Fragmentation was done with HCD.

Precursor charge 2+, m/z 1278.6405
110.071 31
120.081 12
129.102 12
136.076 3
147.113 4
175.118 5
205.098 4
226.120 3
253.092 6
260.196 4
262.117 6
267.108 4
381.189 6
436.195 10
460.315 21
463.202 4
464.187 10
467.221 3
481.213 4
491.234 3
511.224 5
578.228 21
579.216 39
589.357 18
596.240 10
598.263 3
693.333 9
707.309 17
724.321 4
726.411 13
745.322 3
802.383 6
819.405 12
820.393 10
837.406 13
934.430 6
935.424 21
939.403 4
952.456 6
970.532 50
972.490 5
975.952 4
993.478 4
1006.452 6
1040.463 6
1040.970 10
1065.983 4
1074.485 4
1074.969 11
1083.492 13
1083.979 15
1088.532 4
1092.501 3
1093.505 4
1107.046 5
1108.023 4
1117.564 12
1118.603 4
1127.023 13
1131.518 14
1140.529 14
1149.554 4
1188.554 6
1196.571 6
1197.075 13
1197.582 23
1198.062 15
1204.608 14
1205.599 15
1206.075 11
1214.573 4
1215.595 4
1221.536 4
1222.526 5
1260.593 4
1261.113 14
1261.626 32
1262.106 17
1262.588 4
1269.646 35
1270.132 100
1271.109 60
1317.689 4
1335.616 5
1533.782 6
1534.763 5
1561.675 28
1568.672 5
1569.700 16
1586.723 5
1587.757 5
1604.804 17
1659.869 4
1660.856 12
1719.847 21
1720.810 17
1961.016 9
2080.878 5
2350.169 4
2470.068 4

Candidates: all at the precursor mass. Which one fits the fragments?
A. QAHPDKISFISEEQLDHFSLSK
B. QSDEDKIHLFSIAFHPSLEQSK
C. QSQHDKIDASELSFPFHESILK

C
Match counts for b and y ions: 2 for A, 2 for B and 18 for C.

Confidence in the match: 99%
Fragment assignments: 1270.132 = parent-NH3 2+; 970.532 = y8; 579.216 = b5-NH3; 1269.646 = parent-H2O 2+; 110.071 = immonium H; 1197.582 = b21-NH3 2+ iso1; 935.424 = b8-NH3; 578.228 = b5-H2O; 1719.847 = y15; 460.315 = y4; 589.357 = y5; 1604.804 = y14; 707.309 = b6-NH3; 1569.700 = b14-NH3; 1205.599 = b21 2+; 1083.979 = b19-NH3 2+; 1140.529 = b20-NH3 2+; 726.411 = y6; 1083.492 = b19-H2O 2+; 837.406 = b7; 1197.075 = b21-NH3 2+; 129.102 = y1-H2O; 819.405 = b7-H2O; 120.081 = immonium F; 1206.075 = y21-NH3 2+; 596.240 = b5; 820.393 = b7-NH3; 1040.970 = b18-NH3 2+ iso1; 464.187 = b4-NH3; 1961.016 = y17; 934.430 = b8-H2O; 1040.463 = b18-NH3 2+; 1533.782 = y13; 253.092 = int HD; 1006.452 = b9-NH3; 952.456 = b8; 1196.571 = b21-H2O 2+; 381.189 = int HDK; 972.490 = y17-NH3 2+; 1107.046 = y19 2+; 1335.616 = b12-NH3; 511.224 = int PFHE; 1222.526 = b11-NH3; 1586.723 = b14; 1093.505 = b10-NH3; 975.952 = b17-NH3 2+; 1221.536 = b11-H2O; 481.213 = b4; 260.196 = y2; 463.202 = b4-H2O; 147.113 = y1; 267.108 = int HE; 1092.501 = b19 2+; 598.263 = int PFHES; 467.221 = int HESI